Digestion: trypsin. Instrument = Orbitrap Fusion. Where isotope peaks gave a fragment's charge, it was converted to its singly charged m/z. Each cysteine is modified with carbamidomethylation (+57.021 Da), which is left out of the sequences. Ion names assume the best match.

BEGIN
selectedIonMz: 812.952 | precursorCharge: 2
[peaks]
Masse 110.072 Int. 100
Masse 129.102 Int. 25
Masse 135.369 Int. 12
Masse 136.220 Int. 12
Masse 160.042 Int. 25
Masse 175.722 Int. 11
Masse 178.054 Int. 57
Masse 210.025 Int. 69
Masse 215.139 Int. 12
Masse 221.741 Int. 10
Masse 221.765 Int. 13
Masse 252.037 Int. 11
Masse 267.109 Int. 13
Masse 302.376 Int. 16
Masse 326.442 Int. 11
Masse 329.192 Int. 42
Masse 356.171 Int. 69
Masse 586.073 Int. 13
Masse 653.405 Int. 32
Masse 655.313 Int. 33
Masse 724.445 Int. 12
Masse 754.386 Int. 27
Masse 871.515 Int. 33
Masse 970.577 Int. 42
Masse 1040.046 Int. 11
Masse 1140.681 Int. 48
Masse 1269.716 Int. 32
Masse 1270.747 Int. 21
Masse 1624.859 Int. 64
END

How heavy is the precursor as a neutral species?
Mass (neutral) 1623.889 Da, computed as (m/z − 1.00728) × 2.

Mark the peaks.
m/z 329.192: y3
m/z 653.405: y6
m/z 724.445: y7
m/z 871.515: y8
m/z 970.577: y9
m/z 1140.681: y11
m/z 1269.716: y12
m/z 356.171: b3
m/z 655.313: b6
m/z 754.386: b7
m/z 267.109: internal HE
m/z 110.072: immonium H

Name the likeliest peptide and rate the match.
FAHEGLVFAPVKPGR (99%)

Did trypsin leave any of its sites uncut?
No.

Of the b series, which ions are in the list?
b3, b6 and b7.

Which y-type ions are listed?
y3, y6, y7, y8, y9, y11 and y12.

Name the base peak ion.
The peak at m/z 110.072 is assigned to immonium H, which represents the immonium ion of histidine.